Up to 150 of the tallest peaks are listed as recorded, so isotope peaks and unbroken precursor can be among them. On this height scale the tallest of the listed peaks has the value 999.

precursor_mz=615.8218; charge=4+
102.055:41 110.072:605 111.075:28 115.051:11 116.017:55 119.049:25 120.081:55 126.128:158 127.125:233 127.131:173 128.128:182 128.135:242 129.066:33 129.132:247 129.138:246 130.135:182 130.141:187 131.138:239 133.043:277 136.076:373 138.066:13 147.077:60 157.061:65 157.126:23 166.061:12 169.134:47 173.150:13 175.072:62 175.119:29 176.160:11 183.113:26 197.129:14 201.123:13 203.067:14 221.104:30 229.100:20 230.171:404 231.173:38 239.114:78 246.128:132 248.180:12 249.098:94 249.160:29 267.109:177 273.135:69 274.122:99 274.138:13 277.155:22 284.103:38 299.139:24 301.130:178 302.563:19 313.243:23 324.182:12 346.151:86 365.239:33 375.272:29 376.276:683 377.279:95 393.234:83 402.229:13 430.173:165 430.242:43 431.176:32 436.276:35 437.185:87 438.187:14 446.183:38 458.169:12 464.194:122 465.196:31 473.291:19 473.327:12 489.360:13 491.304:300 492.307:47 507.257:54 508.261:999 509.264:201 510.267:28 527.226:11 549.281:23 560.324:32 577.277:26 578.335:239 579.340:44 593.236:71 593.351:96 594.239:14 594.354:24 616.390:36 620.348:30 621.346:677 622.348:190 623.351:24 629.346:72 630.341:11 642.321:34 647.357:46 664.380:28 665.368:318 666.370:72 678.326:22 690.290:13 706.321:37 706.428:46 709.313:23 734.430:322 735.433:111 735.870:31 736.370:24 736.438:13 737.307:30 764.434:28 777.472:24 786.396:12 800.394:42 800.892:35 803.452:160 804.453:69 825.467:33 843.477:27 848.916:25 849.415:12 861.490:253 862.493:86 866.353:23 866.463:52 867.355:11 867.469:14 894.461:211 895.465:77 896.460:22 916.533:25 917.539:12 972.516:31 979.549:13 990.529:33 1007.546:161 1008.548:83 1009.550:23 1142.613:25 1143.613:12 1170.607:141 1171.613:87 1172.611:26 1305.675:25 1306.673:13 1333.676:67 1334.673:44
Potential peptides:
  (tmt)-YDLLC(cam)LYYHEPVSSDK(tmt) (prob. 0.99)
PTMs: a TMT 6/10/11-plex tag on the N-terminus, carbamidomethylation on C5 and a TMT 6/10/11-plex tag on K16
Formula: C107[13C]8H172N22[15N]2O33S
Monoisotopic mass: 2459.2448 Da
Mass error: +5.4 ppm
Backbone bonds with an ion: 15 of 15
From protein: Calsequestrin-2 (Casq2, O09161)
Precursor neutral mass: 2459.258 Da
Residues the ladder does not order: none
Peak labels: 102.055 [E immonium]; 110.072 [H immonium]; 111.075 [H immonium 13C]; 126.128 [tag reporter]; 127.125 [tag reporter]; 127.131 [tag reporter]; 128.128 [tag reporter]; 128.135 [tag reporter]; 129.132 [tag reporter]; 129.138 [tag reporter]; 130.135 [tag reporter]; 130.141 [tag reporter]; 131.138 [tag reporter]; 133.043 [C(cam) immonium]; 136.076 [Y immonium]; 147.077 [SS-CO internal]; 157.061 [SS-H2O internal]; 169.134 [PV-CO internal]; 175.072 [SS internal]; 197.129 [PV internal]; 203.067 [SD internal]; 230.171 [cleaved tag]; 231.173 [cleaved tag 13C]; 239.114 [HE-CO internal]; 246.128 [LC(cam)-CO internal]; 249.098 [HE-H2O internal]; 249.160 [LY-CO internal]; 267.109 [HE internal]; 273.135 [YH-CO internal]; 274.122 [LC(cam) internal]; 274.138 [VSS internal]; 277.155 [LY internal]; 301.130 [YH internal]; 324.182 [y4-H2O++]; 365.239 [a1+]; 376.276 [y1+]; 377.279 [y1+ 13C]; 393.234 [b1+]; 430.173 [YHE internal]; 431.176 [YHE internal 13C]; 437.185 [C(cam)LY internal]; 438.187 [C(cam)LY internal 13C]; 464.194 [YYH internal]; 465.196 [YYH internal 13C]; 473.291 [y2-H2O+]; 491.304 [y2+]; 492.307 [y2+ 13C]; 508.261 [b2+]; 509.264 [b2+ 13C]; 510.267 [b2+ 13C2]; 527.226 [YHEP internal]; 560.324 [y3-H2O+]; 577.277 [LYYH internal]; 578.335 [y3+]; 579.340 [y3+ 13C]; 593.236 [YYHE internal]; 593.351 [a3+]; 594.239 [YYHE internal 13C]; 594.354 [a3+ 13C]; 621.346 [b3+]; 622.348 [b3+ 13C]; 623.351 [b3+ 13C2]; 647.357 [y4-H2O+]; 665.368 [y4+]; 666.370 [y4+ 13C]; 734.430 [b4+]; 735.433 [b4+ 13C]; 735.870 [b9++]; 736.370 [b9++ 13C]; 736.438 [b4+ 13C2]; 764.434 [y5+]; 800.394 [b10++]; 800.892 [b10++ 13C]; 843.477 [y6-H2O+]; 848.916 [b11++]; 849.415 [b11++ 13C]; 861.490 [y6+]; 862.493 [y6+ 13C]; 866.463 [a5+]; 867.469 [a5+ 13C]; 894.461 [b5+]; 895.465 [b5+ 13C]; 896.460 [b5+ 13C2]; 972.516 [y7-H2O+]; 979.549 [a6+]; 990.529 [y7+]; 1007.546 [b6+]; 1008.548 [b6+ 13C]; 1009.550 [b6+ 13C2]; 1142.613 [a7+]; 1143.613 [a7+ 13C]; 1170.607 [b7+]; 1171.613 [b7+ 13C]; 1172.611 [b7+ 13C2]; 1305.675 [a8+]; 1306.673 [a8+ 13C]; 1333.676 [b8+]; 1334.673 [b8+ 13C]

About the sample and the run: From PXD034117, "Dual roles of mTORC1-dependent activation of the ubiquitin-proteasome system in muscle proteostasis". Organism: Mus musculus. Conditions of this sample: material: skeletal muscle. Digestion was done with trypsin. The mass spectrometer was Q Exactive HF.